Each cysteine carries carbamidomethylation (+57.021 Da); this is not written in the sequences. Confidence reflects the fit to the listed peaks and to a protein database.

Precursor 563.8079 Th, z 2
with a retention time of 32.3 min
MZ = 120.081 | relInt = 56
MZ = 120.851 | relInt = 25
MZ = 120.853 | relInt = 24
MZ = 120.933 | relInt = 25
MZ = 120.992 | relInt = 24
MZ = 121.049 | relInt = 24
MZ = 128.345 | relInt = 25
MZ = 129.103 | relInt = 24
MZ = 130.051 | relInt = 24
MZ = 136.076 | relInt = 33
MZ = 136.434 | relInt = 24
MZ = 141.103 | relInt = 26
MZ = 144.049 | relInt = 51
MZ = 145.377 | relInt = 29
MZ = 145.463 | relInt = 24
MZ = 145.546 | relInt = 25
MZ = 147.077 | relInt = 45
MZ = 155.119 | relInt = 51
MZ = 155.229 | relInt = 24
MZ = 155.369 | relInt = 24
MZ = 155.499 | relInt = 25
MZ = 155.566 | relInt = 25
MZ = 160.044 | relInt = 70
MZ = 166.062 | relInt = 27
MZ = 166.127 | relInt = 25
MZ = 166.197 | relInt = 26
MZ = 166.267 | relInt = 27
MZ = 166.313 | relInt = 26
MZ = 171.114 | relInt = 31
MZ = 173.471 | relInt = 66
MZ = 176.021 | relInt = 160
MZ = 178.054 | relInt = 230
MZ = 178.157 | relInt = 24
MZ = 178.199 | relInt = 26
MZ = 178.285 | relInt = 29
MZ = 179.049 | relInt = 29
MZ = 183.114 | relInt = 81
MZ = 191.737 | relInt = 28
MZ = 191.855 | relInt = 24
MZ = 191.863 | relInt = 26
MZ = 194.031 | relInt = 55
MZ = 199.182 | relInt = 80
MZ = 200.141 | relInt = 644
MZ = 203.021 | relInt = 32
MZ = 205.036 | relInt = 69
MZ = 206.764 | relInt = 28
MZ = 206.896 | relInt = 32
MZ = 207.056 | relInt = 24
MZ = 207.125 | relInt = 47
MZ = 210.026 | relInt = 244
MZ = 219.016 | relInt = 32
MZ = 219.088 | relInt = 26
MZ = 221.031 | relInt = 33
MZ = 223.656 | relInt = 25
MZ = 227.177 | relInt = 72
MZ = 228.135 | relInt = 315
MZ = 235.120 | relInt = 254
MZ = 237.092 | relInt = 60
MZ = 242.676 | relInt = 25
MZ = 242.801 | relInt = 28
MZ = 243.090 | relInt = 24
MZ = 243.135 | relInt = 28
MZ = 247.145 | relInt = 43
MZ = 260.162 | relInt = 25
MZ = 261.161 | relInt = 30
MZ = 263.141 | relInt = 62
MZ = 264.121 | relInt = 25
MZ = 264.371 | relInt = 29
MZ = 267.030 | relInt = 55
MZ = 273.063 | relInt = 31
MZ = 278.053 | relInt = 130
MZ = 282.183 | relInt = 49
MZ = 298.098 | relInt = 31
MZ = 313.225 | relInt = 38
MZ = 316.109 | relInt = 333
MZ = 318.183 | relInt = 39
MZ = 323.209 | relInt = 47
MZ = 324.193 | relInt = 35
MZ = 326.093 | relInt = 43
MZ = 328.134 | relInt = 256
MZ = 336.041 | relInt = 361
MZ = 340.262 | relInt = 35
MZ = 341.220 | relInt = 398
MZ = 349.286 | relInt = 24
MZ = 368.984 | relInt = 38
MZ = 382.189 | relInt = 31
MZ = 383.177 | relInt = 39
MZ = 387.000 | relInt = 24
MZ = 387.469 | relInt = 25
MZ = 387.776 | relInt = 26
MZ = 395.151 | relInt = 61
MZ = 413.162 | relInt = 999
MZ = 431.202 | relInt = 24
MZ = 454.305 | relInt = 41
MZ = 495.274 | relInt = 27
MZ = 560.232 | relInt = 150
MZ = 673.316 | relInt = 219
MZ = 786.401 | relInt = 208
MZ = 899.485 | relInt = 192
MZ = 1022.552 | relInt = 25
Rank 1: NLLILFPHC
Reliability: 0.99
Formula: C53H83N13O12S
Calculated monoisotopic mass: 1125.6005 Da
Intensity explained: 54%
Bond coverage: 7 of 8
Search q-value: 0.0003
Protein match: DUF116 domain-containing protein (KsCSTR_40260, Q1Q7Q0)
Taxon: Kuenenia stuttgartiensis
Observed mass: 1125.601 Da
Termini: one end was not made by the enzyme
Residues the ladder does not order: N1-L2
Peak assignments: 179.049 is y1, 316.109 is y2, 413.162 is y3, 560.232 is y4, 673.316 is y5, 786.401 is y6, 899.485 is y7, 228.135 is b2, 341.220 is b3, 454.305 is b4, 298.098 is y2-H2O, 395.151 is y3-H2O, 323.209 is b3-H2O, 324.193 is b3-NH3, 200.141 is a2, 313.225 is a3, 199.182 is internal LL-CO, 207.125 is internal PH-CO, 227.177 is internal LL, 235.120 is internal PH, 261.161 is internal LF, 340.262 is internal LLI, 382.189 is internal FPH, 495.274 is internal LFPH, 120.081 is imm. F

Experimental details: The sample was prepared from Candidatus Kuenenia stuttgartensis. Enzymatic digestion was performed using trypsin. The peptide ions were fragmented by HCD; the mass spectrometer was Orbitrap Fusion.